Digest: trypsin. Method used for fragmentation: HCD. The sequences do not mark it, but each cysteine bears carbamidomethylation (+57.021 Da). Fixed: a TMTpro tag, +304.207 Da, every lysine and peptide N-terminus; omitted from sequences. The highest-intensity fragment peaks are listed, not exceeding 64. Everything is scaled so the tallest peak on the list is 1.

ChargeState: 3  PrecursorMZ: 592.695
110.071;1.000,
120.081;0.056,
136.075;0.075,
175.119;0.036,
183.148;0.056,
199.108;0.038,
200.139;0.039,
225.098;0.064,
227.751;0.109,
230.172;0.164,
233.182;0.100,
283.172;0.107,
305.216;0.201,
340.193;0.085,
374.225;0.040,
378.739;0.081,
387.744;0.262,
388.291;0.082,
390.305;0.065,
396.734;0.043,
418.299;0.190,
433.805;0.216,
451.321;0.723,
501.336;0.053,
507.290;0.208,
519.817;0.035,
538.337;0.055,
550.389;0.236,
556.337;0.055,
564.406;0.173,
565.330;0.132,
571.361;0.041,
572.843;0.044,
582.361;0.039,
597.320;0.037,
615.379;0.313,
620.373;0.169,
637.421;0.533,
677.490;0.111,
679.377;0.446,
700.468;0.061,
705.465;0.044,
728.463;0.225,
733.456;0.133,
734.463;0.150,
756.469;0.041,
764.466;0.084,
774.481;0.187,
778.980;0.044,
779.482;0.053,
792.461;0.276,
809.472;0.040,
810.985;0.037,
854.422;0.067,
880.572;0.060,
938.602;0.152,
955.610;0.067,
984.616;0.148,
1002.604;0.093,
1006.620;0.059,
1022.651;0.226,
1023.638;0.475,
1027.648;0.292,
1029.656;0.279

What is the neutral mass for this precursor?
From (m/z − 1.00728) × 3 we get 1775.063 Da.

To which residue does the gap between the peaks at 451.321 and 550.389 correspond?
They sit 99.068 apart, and that matches valine (V) (residue mass 99.068).

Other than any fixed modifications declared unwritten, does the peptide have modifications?
Yes: oxidation on M2.

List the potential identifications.
LM(ox)NLPLHSVK - 99%

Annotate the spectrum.
110.071 immonium H, 451.321 y1, 637.421 y3, 679.377 b3, 615.379 b3-CH4SO, 792.461 b4, 387.744 y4++, 550.389 y2, 728.463 b4-CH4SO, 305.216 tag ion, 418.299 b1, 774.481 y4, 938.602 b6-CH4SO, 984.616 y6, 565.330 b2, 1002.604 b6, 764.466 a4, 378.739 y4-H2O++, 390.305 a1, 225.098 internal-HS, 501.336 b2-CH4SO, 756.469 y4-H2O, 571.361 precursor-CH4SO+++

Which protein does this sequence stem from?
Protein Niban 1 (NIBAN1, Q9BZQ8), residues 396 to 405.